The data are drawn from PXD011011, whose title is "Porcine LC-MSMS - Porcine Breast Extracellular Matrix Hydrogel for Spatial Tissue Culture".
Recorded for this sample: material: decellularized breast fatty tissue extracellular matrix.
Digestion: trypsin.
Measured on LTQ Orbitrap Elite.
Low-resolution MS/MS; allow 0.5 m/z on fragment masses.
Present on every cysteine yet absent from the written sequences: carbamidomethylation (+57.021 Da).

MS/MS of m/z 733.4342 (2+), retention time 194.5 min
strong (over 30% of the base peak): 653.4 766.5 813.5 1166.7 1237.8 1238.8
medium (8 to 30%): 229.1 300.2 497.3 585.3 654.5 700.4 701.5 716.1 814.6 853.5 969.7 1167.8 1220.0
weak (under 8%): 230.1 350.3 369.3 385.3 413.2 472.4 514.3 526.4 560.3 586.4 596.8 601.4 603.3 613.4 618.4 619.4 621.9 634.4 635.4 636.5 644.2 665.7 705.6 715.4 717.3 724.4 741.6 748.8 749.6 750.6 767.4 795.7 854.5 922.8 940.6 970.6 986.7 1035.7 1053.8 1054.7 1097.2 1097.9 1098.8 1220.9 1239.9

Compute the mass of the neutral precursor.
Applying (m/z − 1.00728) × 2 yields 1464.854 Da.

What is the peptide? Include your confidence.
ASPLQGVLSSLLAPL
P(correct): 99%

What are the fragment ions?
1237.8 [b13], 1238.8 [b13 M+1], 813.5 [y8], 653.4 [b7], 1166.7 [b12], 766.5 [b8], 229.1 [y2], 700.4 [y7], 1167.8 [b12 M+1], 814.6 [y8 M+1], 969.7 [y10], 654.5 [b7 M+1], 300.2 [y3], 497.3 [b5], 701.5 [y7 M+1], 853.5 [b9], 767.4 [b8 M+1], 613.4 [y6], 724.4 [p-H2O++], 970.6 [y10 M+1], 854.5 [b9 M+1], 940.6 [b10], 526.4 [y5], 635.4 [b7-H2O], 749.6 [b8-NH3], 413.2 [y4], 1035.7 [b11-H2O], 369.3 [b4], 750.6 [b8-NH3 M+1]

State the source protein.
Collagen alpha-3(VI) chain (COL6A3, A0A8D0XST9), residues 609 to 623; the same sequence is also encoded elsewhere (other genes: 97).

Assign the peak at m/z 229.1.
m/z 229.1 is labelled y2, which refers to the last 2 residues (PL), charge 1+.

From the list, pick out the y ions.
y2, y3, y4, y5, y6, y7, y8 and y10.

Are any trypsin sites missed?
None were missed.